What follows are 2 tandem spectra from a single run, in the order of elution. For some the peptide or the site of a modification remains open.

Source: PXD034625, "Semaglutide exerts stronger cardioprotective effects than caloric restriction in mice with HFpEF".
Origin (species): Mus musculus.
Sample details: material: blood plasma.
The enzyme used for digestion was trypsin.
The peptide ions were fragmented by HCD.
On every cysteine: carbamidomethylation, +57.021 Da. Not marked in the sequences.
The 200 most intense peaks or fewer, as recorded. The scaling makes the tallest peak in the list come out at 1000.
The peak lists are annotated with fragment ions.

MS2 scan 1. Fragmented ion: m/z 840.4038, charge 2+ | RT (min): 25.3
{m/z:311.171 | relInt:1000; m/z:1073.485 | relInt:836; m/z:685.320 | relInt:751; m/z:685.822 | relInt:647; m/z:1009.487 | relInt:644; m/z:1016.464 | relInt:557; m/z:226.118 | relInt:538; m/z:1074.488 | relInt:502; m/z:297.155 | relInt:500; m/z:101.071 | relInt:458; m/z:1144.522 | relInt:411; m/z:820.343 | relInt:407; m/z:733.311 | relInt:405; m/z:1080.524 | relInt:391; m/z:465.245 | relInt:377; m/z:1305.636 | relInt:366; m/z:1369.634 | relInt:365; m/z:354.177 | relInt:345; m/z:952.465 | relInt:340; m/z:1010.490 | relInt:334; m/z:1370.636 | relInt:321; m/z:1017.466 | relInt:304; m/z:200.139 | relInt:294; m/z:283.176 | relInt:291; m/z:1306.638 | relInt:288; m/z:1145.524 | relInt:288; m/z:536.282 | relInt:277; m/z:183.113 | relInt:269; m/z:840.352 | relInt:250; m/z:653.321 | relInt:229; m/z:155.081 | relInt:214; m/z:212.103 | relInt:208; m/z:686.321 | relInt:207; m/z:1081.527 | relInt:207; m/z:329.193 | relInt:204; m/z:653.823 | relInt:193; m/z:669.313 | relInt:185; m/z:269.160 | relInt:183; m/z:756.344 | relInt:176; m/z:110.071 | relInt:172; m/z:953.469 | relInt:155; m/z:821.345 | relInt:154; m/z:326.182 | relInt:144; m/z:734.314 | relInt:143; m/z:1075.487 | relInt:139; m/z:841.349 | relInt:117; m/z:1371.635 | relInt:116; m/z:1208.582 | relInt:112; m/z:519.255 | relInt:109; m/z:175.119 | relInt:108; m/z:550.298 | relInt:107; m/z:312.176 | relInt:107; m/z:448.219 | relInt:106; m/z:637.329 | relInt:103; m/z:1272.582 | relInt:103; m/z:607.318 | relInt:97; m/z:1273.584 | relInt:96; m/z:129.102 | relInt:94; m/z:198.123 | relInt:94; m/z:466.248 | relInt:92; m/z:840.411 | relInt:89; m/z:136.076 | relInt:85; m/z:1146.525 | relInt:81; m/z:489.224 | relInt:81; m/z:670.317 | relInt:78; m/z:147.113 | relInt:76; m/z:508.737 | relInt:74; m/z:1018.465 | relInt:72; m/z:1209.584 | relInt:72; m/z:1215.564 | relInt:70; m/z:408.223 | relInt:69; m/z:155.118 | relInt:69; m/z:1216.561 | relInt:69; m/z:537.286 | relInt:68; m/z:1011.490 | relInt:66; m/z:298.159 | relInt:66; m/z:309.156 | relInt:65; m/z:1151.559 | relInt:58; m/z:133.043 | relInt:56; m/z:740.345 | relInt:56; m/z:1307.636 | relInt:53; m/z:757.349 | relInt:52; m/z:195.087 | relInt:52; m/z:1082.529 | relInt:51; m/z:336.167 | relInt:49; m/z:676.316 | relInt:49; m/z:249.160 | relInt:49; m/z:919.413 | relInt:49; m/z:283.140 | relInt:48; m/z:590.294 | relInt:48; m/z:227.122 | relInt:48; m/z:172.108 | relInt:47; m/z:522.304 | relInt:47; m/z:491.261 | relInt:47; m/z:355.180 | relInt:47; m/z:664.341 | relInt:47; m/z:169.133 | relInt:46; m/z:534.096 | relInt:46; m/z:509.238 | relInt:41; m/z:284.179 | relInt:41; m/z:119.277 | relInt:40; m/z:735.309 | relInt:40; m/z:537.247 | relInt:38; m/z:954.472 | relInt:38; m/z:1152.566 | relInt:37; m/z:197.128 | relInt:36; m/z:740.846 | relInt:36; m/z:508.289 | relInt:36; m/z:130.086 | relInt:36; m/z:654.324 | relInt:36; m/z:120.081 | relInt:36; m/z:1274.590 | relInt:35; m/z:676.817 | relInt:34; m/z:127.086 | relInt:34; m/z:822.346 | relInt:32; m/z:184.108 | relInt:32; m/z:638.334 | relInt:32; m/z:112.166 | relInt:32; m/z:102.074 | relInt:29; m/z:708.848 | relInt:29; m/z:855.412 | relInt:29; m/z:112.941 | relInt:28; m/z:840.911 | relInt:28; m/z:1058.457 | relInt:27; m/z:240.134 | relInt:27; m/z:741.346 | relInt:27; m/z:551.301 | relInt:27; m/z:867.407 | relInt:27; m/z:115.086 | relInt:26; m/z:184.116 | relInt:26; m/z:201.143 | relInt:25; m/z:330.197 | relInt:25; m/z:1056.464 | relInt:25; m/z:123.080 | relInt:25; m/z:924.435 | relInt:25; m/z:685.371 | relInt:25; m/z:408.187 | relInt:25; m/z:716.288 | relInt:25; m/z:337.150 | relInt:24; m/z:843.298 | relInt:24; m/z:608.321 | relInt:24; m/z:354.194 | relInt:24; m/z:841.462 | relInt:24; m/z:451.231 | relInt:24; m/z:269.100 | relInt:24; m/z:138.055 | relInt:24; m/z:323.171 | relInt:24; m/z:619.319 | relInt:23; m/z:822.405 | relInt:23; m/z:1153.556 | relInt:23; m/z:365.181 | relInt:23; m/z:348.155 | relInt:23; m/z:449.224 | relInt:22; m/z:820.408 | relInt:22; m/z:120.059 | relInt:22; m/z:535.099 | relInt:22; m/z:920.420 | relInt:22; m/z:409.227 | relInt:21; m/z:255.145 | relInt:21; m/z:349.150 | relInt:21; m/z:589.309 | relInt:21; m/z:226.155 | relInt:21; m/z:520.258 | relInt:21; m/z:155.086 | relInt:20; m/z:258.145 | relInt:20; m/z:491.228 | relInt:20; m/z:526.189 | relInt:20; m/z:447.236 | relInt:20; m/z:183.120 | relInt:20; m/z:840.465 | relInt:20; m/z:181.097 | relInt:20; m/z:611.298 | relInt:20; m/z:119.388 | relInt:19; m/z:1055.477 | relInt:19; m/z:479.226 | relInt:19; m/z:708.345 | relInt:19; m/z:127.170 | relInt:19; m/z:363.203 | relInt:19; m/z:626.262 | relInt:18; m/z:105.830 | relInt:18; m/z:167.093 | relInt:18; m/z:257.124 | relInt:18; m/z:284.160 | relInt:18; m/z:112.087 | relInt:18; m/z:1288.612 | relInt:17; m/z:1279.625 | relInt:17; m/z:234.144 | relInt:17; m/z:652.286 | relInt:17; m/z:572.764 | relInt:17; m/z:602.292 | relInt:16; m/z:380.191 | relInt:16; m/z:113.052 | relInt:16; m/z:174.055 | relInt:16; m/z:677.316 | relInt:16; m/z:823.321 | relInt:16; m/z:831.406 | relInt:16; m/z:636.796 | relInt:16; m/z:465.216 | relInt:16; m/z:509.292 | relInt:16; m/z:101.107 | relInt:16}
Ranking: unknown

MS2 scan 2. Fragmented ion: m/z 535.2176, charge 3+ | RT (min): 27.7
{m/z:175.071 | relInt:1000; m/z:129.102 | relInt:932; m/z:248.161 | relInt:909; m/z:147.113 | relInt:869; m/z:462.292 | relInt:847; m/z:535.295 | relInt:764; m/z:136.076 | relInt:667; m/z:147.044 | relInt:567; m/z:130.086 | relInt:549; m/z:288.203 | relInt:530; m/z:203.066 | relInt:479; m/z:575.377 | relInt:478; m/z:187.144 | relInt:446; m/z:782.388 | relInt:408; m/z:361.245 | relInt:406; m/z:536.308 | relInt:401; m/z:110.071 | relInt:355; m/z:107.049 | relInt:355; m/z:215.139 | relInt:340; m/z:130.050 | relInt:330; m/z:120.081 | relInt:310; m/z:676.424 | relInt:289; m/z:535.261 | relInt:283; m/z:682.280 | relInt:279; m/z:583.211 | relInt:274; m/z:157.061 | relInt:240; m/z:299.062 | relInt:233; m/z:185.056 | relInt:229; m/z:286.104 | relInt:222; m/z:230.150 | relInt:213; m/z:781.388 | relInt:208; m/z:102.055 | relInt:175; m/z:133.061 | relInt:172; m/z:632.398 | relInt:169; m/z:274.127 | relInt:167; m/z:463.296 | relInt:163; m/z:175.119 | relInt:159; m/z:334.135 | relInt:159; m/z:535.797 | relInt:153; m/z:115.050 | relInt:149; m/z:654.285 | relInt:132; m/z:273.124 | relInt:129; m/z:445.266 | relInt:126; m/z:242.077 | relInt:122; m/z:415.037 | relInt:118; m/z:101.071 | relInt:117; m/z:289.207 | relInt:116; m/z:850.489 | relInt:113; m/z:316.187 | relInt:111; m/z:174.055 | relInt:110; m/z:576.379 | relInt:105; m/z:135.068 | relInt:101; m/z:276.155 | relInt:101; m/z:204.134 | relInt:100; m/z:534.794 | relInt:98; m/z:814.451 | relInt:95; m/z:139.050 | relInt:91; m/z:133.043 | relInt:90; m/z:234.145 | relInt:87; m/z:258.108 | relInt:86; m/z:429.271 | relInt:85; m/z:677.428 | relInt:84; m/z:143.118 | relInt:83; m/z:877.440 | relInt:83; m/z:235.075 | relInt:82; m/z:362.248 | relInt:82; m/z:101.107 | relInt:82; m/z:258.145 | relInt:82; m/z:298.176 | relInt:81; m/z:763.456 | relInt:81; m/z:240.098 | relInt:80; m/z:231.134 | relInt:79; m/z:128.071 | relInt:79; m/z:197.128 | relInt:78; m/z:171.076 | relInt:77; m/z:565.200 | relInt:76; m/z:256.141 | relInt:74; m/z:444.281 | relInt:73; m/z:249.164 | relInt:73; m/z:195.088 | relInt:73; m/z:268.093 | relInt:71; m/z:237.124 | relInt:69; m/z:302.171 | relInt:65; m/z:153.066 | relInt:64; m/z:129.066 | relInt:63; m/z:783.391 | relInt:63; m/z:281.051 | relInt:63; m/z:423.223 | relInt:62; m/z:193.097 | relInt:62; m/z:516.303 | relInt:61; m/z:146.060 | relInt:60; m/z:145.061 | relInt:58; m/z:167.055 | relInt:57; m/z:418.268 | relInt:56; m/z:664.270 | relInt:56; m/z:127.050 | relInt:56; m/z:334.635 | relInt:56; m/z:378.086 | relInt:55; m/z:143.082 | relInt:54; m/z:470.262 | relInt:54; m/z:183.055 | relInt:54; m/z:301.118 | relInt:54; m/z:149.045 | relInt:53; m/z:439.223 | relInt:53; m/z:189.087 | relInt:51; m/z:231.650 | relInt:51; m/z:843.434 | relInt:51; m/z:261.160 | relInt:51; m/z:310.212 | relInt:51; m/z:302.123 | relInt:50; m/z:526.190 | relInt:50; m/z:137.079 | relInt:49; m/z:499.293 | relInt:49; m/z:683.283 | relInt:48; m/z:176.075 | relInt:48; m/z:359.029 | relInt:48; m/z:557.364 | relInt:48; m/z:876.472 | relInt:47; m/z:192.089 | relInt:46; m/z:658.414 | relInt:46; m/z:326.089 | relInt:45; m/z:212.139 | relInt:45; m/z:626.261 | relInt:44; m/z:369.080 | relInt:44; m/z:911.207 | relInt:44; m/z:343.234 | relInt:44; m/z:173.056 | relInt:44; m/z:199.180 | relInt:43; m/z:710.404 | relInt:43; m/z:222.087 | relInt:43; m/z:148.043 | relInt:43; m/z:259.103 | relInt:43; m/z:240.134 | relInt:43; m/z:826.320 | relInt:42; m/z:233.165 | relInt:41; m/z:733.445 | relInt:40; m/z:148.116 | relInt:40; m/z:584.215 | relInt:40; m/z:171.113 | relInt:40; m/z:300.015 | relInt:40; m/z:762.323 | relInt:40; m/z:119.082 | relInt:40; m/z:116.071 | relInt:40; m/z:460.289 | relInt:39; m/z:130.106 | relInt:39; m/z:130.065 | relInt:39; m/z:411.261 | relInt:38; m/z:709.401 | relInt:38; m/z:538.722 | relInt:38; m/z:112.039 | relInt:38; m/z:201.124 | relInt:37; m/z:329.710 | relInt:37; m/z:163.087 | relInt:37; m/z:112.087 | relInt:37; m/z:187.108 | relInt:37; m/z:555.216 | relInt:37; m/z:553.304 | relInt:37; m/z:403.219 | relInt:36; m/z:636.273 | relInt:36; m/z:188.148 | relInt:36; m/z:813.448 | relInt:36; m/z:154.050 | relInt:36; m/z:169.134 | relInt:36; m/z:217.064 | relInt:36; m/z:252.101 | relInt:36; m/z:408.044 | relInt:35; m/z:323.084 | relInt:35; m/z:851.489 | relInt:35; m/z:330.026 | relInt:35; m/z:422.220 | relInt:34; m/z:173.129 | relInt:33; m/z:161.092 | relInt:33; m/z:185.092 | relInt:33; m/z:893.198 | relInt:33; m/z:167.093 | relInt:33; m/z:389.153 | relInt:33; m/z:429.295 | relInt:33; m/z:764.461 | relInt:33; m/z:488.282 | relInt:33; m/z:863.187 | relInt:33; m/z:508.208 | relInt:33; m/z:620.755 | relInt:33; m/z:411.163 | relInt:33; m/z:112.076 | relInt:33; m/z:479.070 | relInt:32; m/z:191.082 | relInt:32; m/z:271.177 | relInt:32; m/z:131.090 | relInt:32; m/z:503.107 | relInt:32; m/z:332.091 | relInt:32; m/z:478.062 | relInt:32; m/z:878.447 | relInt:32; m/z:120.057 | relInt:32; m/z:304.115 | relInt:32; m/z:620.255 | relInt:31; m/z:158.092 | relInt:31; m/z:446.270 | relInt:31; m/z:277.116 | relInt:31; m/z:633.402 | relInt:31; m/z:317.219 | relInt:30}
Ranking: no peptide assigned